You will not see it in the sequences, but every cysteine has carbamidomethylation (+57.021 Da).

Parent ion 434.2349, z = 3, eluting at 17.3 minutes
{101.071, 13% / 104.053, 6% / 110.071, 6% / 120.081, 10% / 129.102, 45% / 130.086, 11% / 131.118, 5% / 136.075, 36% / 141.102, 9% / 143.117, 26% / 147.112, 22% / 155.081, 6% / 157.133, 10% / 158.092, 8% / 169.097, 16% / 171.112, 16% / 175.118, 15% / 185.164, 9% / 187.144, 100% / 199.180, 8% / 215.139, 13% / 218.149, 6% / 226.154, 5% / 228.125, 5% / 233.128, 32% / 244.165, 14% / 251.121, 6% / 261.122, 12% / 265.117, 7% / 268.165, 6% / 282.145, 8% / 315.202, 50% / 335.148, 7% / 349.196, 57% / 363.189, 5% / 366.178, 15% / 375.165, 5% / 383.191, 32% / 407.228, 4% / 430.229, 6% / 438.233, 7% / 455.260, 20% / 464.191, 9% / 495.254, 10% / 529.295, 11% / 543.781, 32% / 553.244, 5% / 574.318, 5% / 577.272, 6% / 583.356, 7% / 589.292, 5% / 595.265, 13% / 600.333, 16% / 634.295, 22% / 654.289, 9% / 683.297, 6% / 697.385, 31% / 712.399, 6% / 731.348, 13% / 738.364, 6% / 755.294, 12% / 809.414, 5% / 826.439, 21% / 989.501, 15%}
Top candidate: TLPYNEKPNPK
Posterior probability: 0.99
Modifications: none
Molecular formula: C59H93N15O18
Calculated mass: 1299.6823 Da
Error: +0.4 ppm
Intensity explained: 39%
Cleavages seen: 8 of 10
Annotated peaks:
m/z 147.112: y1
m/z 244.165: y2
m/z 455.260: y4
m/z 583.356: y5
m/z 712.399: y6
m/z 826.439: y7
m/z 989.501: y8
m/z 495.254: y8++
m/z 543.781: y9++
m/z 215.139: b2
m/z 589.292: b5
m/z 129.102: y1-H2O
m/z 130.086: y1-NH3
m/z 226.154: y2-H2O
m/z 438.233: y4-NH3
m/z 809.414: y7-NH3
m/z 187.144: a2
m/z 375.165: int PYN
m/z 136.075: Imm-Y
Likely co-fragmented peptide: VAPAVDPAK/2 at m/z 434.25, with b2 171.112, y2 218.149, b3 268.165, y3 315.202, y4 430.229, y5 529.295, y6 600.333, y7 697.385

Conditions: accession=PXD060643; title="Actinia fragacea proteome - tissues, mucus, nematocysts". Species: Actinia fragacea. Experimental condition: material: nematocysts; extract: SDT buffer protein extract, trypsin digest. Proteins were subjected to digestion with trypsin. MS/MS acquired on Q Exactive HF.